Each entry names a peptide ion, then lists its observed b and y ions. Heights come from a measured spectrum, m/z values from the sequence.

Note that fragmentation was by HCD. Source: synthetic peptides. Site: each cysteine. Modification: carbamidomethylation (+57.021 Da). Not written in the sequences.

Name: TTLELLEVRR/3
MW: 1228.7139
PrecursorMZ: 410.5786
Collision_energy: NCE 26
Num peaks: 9
203.103 26 b2+
215.648 10 y3++
280.169 2 y4++
336.711 5 y5++
393.253 24 y6++
430.288 1 y3+
457.775 42 y7++
514.317 100 y8++
564.840 25 y9++

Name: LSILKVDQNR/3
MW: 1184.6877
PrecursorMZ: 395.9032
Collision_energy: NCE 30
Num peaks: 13
175.119 7 y1+
201.123 36 b2+
289.162 2 y2+
314.207 4 b3+
380.209 44 y6++
417.220 29 y3+
436.751 41 y7++
493.293 11 y8++
532.247 44 y4+
536.809 42 y9++
631.316 100 y5+
759.411 63 y6+
872.495 32 y7+

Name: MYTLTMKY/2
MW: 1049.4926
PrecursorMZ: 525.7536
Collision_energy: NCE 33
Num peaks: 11
182.081 62 y1+
295.111 46 b2+
310.176 96 y2+
328.178 6 y5++
396.159 28 b3+
441.217 32 y3+
542.264 51 y4+
610.291 5 b5+
655.348 33 y5+
756.396 100 y6+
919.459 49 y7+

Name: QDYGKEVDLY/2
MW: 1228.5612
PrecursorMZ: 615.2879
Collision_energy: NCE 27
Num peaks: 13
182.081 100 y1+
244.093 19 b2+
295.165 25 y2+
468.209 12 b8++
524.751 5 b9++
721.315 9 b6+
766.398 4 y6+
820.384 12 b7+
823.420 16 y7+
935.411 29 b8+
986.483 17 y8+
1048.495 19 b9+
1101.510 9 y9+

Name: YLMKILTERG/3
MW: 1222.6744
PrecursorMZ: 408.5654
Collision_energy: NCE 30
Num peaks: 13
232.140 7 y2+
277.155 11 b2+
361.183 16 y3+
408.195 5 b3+
408.751 30 y7++
462.231 64 y4+
474.271 16 y8++
530.813 9 y9++
575.315 86 y5+
649.374 5 b5+
688.399 100 y6+
816.494 29 y7+
947.534 4 y8+